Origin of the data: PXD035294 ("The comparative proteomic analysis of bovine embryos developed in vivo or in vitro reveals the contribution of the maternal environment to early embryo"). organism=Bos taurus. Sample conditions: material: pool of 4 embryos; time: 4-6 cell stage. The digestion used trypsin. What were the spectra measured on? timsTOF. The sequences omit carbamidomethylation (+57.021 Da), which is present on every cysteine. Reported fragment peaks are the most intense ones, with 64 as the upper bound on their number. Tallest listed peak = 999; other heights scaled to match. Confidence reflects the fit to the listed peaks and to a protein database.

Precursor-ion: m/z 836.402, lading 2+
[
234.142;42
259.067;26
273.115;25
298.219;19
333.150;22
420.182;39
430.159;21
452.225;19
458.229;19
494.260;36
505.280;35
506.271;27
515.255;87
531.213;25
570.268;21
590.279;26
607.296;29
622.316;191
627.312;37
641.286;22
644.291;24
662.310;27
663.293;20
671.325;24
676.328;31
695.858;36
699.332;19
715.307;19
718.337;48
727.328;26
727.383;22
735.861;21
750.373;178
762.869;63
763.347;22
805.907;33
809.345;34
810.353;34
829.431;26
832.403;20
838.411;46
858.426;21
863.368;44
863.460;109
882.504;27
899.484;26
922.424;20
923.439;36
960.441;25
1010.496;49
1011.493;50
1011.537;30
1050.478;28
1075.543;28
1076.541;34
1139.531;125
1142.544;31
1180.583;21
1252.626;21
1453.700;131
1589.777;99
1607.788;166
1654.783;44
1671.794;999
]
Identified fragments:
  234.142 y2
  273.115 AGGS internal
  333.150 b4
  420.182 b5
  494.260 y4
  515.255 b6-H2O
  570.268 y9++
  622.316 y5
  644.291 b7-H2O
  662.310 b7
  718.337 y13-H2O++
  750.373 y6
  762.869 y14++
  809.345 b8
  810.353 b8 iso1
  858.426 b9-CH4SO
  863.460 y7
  922.424 b9
  1010.496 y8
  1011.493 y8 iso1
  1050.478 b10
  1139.531 y9
  1252.626 y10
  1453.700 y13
  1671.794 p
Proposed sequence: FAGGSLEM[Oxidation]LQQM[Oxidation]ISK, probability 99%
Formula: C71H118N18O24S2; Intensity explained: 65%; Bonds covered: 11 of 14; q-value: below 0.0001; Protein's organism: Bos taurus; Measured neutral mass: 1670.789 Da; Order not fixed by the main ion series: M12-I13, S14-K15